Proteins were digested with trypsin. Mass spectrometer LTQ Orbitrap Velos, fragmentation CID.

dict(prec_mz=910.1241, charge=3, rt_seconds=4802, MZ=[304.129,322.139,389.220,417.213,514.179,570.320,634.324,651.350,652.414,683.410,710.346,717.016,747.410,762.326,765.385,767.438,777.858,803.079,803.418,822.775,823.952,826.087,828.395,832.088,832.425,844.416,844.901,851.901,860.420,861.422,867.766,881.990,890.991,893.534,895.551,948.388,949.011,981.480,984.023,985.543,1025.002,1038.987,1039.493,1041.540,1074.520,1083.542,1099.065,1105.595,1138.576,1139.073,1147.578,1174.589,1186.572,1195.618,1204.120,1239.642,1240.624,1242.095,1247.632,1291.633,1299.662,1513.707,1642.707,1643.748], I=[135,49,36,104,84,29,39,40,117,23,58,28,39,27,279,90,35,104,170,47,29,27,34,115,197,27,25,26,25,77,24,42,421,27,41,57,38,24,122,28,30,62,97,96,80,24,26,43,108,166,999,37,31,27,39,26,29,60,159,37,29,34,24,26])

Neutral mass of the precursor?
It comes to 2727.350 Da, via (m/z − 1.00728) × 3.

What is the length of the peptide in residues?
The peptide has 25 residues.

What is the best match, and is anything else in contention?
SFSLPDDADPQ[Deamidated]RVTATMKDGVLHVK [probable, 90%]

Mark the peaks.
1147.578 y21^2 | 890.991 y16^2 | 832.425 y23^3+i | 803.418 y22^3+i | 1139.073 y21-17^2 | 1247.632 y23^2 | 304.129 b3-18 | 984.023 y18^2 | 652.414 y6 | 832.088 y23^3 | 1138.576 y21-18^2 | 417.213 b4-18 | 803.079 y22^3 | 1039.493 b19^2+i | 1041.540 y19^2 | 767.438 y7 | 514.179 internal PDDAD | 1038.987 b19^2 | 1242.095 b23^2 | 948.388 b9 | 322.139 b3 | 881.990 y16-18^2 | 895.551 y8 | 1204.120 y22^2 | 1291.633 b24^2 | 1513.707 b14-17 | 762.326 b7 | 1195.618 y22-17^2 | 1099.065 y20^2 | 851.901 b16^2 | 981.480 b18^2